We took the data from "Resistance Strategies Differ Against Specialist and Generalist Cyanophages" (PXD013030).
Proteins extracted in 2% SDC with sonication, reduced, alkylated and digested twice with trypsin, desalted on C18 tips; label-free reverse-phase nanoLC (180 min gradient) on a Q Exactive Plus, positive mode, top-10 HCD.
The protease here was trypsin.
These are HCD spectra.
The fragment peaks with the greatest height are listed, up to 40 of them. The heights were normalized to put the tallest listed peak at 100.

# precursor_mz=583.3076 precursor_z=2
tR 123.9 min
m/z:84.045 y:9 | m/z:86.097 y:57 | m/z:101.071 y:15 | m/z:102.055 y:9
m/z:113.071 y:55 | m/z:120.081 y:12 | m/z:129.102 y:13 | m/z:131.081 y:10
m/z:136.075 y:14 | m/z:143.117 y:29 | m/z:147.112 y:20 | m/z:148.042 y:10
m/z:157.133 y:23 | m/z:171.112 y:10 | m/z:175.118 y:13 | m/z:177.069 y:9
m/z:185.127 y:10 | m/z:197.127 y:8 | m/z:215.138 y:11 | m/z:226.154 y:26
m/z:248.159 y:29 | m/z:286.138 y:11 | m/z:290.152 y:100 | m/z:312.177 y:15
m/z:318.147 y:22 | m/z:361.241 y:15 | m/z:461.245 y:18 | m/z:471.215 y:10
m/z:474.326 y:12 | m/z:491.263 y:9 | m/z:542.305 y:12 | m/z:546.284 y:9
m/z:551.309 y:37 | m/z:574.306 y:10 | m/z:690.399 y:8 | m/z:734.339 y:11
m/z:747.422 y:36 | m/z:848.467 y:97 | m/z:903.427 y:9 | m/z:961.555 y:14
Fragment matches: y1 at 147.112 | y2 at 248.159 | y3 at 361.241 | y4 at 474.326 | y6 at 690.399 | y7 at 747.422 | y8 at 848.467 | y9 at 961.555 | b2 at 318.147 | y1-H2O at 129.102 | a1 at 177.069 | a2 at 290.152 | precursor-CH4SO^2 at 551.309 | precursor-H2O^2 at 574.306 | internal LT-H2O at 197.127 | internal LT at 215.138 | imm L/I at 86.097
First choice: [Carbamidomethyl]-M[Oxidation]LTGTDLLTK (highly likely, 90%)
Cleavages seen: 8 of 9
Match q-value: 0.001
Measured neutral mass: 1164.601 Da
Order not shown by the fragments: T5-D6